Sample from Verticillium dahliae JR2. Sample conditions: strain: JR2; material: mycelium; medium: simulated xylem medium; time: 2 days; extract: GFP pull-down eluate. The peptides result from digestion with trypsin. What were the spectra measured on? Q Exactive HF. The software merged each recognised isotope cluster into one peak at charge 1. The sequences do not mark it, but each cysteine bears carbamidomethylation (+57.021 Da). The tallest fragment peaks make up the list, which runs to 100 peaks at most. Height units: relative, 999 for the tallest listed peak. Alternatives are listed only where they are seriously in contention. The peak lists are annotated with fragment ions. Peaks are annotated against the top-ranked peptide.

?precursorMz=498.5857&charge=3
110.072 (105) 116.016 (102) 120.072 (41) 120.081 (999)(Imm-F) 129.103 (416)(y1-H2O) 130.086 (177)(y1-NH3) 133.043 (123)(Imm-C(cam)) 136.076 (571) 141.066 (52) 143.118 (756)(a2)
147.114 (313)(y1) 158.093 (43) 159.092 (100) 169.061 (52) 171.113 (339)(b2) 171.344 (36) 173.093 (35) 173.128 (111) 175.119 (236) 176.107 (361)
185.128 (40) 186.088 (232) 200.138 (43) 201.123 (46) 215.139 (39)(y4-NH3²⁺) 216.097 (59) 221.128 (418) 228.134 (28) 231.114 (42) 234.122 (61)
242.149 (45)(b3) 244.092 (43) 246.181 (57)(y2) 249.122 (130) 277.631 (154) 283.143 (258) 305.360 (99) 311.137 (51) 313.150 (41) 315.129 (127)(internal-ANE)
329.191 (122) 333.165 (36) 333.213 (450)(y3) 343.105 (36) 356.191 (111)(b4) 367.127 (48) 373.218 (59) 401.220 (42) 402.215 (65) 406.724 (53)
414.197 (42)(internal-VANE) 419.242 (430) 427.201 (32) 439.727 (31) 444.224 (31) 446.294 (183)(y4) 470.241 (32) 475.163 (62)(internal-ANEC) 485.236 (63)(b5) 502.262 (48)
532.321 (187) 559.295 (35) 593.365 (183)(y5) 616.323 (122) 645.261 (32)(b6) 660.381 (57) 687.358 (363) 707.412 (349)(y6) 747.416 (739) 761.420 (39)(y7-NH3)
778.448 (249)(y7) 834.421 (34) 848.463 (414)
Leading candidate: AVANECAANFISVK
Estimated probability: 0.99
Modifications: only the fixed ones | Elemental formula: C64H104N18O21S | Theoretical neutral mass: 1492.7344 Da | Bonds covered: 12 of 13 | Protein: Cell division control protein 48 (BJF96_g9658, A0A2J8CQ02) | Location: 546-559 | Species: Verticillium dahliae | Precursor neutral mass: 1492.735 Da